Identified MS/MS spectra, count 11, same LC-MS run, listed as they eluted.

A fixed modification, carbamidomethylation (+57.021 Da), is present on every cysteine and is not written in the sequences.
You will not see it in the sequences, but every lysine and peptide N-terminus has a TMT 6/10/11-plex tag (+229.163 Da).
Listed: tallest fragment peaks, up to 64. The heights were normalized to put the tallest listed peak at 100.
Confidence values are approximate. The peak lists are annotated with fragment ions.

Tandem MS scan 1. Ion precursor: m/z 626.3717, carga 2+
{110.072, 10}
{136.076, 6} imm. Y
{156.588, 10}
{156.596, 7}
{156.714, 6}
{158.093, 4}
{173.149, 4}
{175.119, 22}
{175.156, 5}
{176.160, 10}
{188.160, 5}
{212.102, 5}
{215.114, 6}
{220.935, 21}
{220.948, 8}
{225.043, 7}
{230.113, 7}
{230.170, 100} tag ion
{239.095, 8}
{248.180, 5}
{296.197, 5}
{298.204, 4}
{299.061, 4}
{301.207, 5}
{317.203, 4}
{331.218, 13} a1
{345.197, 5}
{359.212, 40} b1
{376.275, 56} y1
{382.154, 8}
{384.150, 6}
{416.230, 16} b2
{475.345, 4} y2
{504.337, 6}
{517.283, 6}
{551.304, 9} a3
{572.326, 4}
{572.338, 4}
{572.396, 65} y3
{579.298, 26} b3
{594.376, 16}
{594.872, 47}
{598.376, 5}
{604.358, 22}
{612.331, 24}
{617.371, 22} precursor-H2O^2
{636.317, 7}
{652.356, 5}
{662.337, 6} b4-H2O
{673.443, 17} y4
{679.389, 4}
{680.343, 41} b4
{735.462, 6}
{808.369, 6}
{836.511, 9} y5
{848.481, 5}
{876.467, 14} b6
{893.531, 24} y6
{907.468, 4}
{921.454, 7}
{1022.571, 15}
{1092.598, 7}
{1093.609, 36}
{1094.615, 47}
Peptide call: EGYTPVK - 99%
Modified residues: only the fixed ones
Elemental formula: C52[13C]8H96N10[15N]2O16
Precursor mass error: +1.0 ppm

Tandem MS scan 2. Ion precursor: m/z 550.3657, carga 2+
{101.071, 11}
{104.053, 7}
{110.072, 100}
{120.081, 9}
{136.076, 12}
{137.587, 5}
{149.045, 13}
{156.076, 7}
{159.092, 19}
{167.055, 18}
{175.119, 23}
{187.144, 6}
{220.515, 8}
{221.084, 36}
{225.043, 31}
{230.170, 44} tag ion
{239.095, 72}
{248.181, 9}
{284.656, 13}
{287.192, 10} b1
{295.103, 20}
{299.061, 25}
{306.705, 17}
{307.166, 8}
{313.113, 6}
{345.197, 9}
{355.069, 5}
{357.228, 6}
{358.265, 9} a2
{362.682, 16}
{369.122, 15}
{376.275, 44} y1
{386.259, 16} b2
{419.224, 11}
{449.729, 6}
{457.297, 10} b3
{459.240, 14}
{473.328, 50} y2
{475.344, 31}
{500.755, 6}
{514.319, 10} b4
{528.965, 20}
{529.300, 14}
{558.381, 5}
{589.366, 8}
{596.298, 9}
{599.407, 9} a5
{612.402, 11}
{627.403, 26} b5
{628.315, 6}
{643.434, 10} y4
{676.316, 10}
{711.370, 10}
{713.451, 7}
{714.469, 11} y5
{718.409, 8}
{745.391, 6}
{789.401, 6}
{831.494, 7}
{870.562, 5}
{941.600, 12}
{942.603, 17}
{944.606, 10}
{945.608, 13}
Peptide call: GVAGLPK - 99%
Modified residues: only the fixed ones
Elemental formula: C45[13C]8H92N10[15N]2O12
Precursor mass error: +0.2 ppm

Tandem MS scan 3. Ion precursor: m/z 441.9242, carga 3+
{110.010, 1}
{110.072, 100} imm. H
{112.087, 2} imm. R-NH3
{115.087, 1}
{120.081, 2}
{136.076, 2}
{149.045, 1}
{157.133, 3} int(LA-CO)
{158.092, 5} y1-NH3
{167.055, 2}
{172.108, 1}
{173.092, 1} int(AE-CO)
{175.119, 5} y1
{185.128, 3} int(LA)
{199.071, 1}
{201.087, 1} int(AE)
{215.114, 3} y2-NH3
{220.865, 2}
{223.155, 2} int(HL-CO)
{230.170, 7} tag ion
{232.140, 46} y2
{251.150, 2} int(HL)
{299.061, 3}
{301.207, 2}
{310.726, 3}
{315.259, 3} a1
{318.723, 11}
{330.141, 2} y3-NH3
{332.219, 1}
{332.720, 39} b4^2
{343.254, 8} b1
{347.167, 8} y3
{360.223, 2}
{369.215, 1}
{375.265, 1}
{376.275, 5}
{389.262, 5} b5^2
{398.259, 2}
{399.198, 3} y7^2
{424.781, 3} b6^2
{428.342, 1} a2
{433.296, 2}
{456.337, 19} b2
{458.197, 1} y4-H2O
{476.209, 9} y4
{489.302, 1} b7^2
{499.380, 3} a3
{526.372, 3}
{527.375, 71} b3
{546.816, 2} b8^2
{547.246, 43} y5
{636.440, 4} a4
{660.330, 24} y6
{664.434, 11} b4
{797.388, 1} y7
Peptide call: ILAHLAEDGR - 99%
Modified residues: only the fixed ones
Elemental formula: C55[13C]4H99N16[15N]O17
Precursor mass error: -0.1 ppm
Protein match: UDP-N-acetylmuramoyl-tripeptide--D-alanyl-D-alanine ligase (murF, A0ABX6NGI0)
Protein positions: 213-222

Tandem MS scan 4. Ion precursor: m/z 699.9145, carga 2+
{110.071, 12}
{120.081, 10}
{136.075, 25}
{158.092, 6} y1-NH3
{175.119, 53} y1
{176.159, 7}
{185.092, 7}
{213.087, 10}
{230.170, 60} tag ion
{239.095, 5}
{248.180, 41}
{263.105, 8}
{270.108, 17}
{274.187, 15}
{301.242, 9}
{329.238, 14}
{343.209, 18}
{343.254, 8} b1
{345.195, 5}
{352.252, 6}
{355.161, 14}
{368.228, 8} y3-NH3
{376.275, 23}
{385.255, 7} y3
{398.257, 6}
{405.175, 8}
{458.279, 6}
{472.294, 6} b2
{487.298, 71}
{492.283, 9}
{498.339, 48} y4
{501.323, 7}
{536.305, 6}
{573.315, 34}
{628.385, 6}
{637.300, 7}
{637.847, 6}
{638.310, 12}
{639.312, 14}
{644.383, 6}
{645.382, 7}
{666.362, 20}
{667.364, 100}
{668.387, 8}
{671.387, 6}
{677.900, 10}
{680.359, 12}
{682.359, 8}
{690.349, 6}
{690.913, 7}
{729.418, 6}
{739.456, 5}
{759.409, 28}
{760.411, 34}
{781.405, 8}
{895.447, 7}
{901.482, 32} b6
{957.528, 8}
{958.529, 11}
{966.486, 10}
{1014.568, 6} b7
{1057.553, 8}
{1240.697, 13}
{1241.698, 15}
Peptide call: LESQVDIPLR - 99%
Modified residues: only the fixed ones
Elemental formula: C59[13C]4H108N15[15N]O19
Precursor mass error: +4.5 ppm

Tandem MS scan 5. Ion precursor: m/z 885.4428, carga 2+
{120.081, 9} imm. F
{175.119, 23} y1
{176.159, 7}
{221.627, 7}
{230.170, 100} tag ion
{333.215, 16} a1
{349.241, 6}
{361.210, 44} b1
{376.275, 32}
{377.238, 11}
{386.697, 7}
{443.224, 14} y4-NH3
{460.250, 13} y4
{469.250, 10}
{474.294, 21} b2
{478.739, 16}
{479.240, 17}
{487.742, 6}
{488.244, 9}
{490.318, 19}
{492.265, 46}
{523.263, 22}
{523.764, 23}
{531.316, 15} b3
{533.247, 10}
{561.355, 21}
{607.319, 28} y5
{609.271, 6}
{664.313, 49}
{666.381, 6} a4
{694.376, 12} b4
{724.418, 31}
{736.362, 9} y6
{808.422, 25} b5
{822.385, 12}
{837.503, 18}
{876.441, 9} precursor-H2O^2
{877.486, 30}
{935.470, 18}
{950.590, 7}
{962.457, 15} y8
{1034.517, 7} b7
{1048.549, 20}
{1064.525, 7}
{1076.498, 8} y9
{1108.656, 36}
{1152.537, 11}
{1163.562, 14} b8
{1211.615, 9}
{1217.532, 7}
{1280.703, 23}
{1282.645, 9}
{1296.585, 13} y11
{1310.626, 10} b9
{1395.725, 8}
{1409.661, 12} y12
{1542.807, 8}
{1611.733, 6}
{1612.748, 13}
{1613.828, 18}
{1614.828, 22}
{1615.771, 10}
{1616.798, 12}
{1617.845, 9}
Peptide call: MLGYNPEEFPSTR - 99%
Modified residues: only the fixed ones
Elemental formula: C76[13C]4H121N18[15N]O24S
Precursor mass error: +3.0 ppm

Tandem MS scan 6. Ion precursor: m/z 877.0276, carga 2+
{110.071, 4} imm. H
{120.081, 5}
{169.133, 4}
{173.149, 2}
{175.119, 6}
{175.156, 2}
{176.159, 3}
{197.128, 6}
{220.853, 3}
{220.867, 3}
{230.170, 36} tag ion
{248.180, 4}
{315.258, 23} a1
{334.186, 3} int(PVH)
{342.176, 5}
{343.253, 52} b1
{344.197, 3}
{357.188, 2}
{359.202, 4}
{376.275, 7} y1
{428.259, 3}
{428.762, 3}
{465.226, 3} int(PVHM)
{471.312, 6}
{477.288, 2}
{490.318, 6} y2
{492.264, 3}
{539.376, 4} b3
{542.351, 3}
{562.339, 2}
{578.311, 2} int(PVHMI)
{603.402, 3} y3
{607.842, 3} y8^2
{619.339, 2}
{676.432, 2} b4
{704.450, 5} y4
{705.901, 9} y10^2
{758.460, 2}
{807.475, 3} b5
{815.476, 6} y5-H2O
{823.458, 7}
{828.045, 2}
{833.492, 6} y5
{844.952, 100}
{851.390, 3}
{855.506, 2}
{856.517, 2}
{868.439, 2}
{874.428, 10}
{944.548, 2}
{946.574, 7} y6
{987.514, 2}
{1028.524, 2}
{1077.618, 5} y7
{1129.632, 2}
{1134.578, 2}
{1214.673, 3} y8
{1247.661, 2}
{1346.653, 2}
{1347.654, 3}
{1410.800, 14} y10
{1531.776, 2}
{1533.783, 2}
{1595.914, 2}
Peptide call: IPVHMIETINK - 99%
Modified residues: only the fixed ones
Elemental formula: C74[13C]8H139N17[15N]2O20S
Precursor mass error: +1.9 ppm
Protein match: RNA polymerase sigma factor SigA (sigA, A0A6P1ZME2)
Protein positions: 428-438

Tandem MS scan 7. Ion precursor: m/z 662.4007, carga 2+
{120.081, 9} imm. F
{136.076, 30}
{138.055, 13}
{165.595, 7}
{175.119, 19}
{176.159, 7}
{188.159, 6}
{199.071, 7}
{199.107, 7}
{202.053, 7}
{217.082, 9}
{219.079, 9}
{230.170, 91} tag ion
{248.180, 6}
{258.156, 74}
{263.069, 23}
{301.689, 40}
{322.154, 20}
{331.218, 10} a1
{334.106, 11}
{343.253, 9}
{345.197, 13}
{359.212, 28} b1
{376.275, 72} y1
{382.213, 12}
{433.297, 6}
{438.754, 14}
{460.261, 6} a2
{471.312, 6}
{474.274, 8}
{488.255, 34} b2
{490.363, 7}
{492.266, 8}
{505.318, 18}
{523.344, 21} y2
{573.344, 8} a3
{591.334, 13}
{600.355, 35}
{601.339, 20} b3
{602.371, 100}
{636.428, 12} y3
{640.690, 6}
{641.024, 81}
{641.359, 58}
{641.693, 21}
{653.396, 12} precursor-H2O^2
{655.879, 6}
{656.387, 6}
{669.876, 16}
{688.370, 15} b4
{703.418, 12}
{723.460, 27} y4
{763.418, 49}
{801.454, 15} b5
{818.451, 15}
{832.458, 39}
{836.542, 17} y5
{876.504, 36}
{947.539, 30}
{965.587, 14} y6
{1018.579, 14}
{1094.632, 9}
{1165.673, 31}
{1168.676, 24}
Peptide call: EEISLFK - 99%
Modified residues: only the fixed ones
Elemental formula: C56[13C]8H104N10[15N]2O17
Precursor mass error: +1.3 ppm
Protein match: Iron-sulfur cluster carrier protein (DQK91_06910, A0A6P1ZIJ5)
Protein positions: 217-223

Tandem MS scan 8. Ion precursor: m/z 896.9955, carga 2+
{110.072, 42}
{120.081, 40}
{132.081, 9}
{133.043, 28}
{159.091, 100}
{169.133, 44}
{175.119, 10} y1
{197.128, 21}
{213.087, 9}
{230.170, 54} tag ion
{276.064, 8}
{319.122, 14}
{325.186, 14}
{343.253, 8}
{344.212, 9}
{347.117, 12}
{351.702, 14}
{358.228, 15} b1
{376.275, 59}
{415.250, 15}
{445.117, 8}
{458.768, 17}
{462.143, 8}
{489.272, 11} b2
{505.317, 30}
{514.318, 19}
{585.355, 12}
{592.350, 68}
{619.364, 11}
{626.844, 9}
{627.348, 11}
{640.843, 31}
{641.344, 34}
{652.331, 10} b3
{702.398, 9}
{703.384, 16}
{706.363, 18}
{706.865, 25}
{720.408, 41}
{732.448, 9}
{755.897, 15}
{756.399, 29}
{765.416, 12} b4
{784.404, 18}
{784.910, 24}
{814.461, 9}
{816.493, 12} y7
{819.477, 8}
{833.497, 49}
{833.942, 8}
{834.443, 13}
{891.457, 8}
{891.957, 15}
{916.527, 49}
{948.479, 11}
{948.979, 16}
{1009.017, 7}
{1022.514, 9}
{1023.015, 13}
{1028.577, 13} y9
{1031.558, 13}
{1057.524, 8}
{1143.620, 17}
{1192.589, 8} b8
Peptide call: QMYLPDTNILISR - 90%
Modified residues: only the fixed ones
Elemental formula: C77[13C]4H134N19[15N]O23S
Precursor mass error: +0.5 ppm
Probably co-isolated: NAVATGATIDHMVGVDNFCWCDPVQSEK/4 at m/z 895.69, with y1 at 376.275 | b2 at 415.250 | y2 at 505.317 | b3 at 514.318 | b4 at 585.355 | y3 at 592.350 | y4 at 720.408 | b7 at 814.461 | y5 at 819.477 | y6 at 916.527 | y7 at 1031.558 | b10 at 1143.620

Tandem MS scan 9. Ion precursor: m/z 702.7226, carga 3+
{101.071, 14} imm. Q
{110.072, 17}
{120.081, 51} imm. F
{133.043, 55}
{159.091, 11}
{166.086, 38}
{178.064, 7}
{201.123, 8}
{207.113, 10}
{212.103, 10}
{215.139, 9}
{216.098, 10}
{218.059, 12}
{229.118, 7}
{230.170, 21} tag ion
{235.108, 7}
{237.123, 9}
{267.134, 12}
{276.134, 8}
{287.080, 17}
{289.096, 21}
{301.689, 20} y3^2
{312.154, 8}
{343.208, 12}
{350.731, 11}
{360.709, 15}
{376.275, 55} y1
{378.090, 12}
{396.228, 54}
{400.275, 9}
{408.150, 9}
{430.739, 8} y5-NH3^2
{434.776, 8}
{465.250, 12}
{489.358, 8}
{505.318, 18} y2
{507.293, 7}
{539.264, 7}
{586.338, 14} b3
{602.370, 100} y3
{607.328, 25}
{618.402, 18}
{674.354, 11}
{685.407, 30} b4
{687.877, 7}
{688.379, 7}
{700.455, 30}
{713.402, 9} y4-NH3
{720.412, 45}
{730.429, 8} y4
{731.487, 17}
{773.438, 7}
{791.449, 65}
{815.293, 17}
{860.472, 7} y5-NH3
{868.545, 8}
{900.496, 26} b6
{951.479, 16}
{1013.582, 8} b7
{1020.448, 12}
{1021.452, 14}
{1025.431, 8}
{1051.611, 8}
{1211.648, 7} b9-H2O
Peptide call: QDLVSQLESFQPEK - 99%
Modified residues: only the fixed ones
Elemental formula: C88[13C]8H154N20[15N]2O30
Precursor mass error: +2.3 ppm
Protein match: Organic solvent ABC transporter permease (DQK91_08315, A0A6P1ZLE5)
Protein positions: 83-96
Probably co-isolated: GLPIGGQQAWHLLEK/3 at m/z 702.42, with b2 at 400.275 | y3 at 618.402 | y4 at 731.487 | y5 at 868.545 | b9 at 1051.611

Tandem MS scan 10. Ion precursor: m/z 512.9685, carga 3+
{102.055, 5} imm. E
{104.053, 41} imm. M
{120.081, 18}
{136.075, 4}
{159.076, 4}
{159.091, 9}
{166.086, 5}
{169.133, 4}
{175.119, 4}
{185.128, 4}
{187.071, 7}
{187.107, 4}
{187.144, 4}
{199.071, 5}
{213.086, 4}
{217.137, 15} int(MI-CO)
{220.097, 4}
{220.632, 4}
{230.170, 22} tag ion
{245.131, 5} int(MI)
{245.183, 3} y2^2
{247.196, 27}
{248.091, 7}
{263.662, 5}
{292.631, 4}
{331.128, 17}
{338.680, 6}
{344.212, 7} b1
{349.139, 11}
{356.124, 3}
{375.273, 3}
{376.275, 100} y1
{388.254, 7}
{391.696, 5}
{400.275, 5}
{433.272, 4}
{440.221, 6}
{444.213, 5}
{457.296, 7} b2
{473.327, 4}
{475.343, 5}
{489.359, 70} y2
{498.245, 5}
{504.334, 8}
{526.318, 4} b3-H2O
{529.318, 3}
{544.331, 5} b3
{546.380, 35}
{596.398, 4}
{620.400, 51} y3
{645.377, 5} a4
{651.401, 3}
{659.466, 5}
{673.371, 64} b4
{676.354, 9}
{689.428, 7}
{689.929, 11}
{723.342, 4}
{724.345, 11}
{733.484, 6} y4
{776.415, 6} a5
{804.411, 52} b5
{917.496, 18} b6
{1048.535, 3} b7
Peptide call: NLSEMIMLK - 99%
Modified residues: only the fixed ones
Elemental formula: C62[13C]8H123N13[15N]2O18S2
Precursor mass error: +1.0 ppm
Protein match: nicotinate-nucleotide diphosphorylase (carboxylating) (nadC, A0ABX6ND01)
Protein positions: 174-182

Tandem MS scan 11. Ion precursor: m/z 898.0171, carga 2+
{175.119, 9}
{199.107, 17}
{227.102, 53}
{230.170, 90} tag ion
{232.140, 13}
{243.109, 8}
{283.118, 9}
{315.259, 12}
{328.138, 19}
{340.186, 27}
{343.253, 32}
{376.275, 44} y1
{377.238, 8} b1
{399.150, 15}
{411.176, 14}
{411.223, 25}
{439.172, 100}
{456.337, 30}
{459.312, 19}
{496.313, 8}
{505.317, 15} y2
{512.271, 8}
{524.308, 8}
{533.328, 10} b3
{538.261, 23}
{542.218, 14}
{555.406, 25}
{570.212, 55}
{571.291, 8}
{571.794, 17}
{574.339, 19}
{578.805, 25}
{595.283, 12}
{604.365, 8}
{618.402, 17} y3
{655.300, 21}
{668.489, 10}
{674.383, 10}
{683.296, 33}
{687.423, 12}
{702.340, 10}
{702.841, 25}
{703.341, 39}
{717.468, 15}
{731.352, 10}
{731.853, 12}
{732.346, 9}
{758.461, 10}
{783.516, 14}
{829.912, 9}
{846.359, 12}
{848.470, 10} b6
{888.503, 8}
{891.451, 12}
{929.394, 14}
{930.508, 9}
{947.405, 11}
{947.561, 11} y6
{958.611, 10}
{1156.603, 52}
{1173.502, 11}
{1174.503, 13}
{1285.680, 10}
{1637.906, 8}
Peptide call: FGVSLDSELLEK - 90%
Modified residues: only the fixed ones
Elemental formula: C76[13C]8H137N15[15N]2O25
Precursor mass error: +0.9 ppm
Protein match: Putative nickel-responsive regulator (nikR, A0A6P1ZKT1)
Protein positions: 7-18

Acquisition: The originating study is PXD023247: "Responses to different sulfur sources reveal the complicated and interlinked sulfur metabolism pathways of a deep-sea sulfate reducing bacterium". This one is from Oceanidesulfovibrio marinus. Digested with trypsin. Which instrument and fragmentation? Q Exactive Plus and HCD.